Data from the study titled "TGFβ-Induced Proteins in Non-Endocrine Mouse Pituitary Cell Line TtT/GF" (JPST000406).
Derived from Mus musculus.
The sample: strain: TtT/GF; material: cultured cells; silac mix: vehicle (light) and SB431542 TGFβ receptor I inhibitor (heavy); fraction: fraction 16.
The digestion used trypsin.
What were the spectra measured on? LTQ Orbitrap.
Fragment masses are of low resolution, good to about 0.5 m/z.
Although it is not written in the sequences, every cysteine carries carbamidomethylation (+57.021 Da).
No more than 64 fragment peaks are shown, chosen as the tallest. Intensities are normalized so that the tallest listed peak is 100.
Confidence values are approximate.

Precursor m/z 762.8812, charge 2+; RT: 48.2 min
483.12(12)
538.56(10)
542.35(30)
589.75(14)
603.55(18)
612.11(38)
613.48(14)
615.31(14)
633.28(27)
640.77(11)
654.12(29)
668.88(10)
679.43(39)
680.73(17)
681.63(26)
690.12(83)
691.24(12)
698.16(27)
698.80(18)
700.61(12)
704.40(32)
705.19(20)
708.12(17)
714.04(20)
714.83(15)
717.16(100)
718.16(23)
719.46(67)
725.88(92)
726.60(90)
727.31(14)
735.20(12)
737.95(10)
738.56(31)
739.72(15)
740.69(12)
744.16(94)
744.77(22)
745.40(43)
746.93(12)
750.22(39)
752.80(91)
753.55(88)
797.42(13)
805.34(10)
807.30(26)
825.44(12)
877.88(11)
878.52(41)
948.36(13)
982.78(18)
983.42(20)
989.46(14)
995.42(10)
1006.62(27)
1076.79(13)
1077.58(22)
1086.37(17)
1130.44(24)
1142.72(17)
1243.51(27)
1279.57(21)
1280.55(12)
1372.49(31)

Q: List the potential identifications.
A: AGMSTAQAQHFLEK[+6.0201] (near certain, 99%)

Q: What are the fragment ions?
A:
m/z 542.35: y4
m/z 589.75: y10^2+
m/z 633.28: y11^2+
m/z 679.43: y5
m/z 698.80: y12^2+
m/z 727.31: y13^2+
m/z 753.55: precursor-H2O^2+
m/z 807.30: y6
m/z 878.52: y7
m/z 983.42: b10
m/z 989.46: y8-NH3
m/z 1006.62: y8
m/z 1077.58: y9
m/z 1130.44: b11
m/z 1243.51: b12
m/z 1372.49: b13

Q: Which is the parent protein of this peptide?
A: Glutathione S-transferase kappa 1 (Gstk1, Q9DCM2), residues 145 to 158.

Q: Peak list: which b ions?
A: b10, b11, b12 and b13.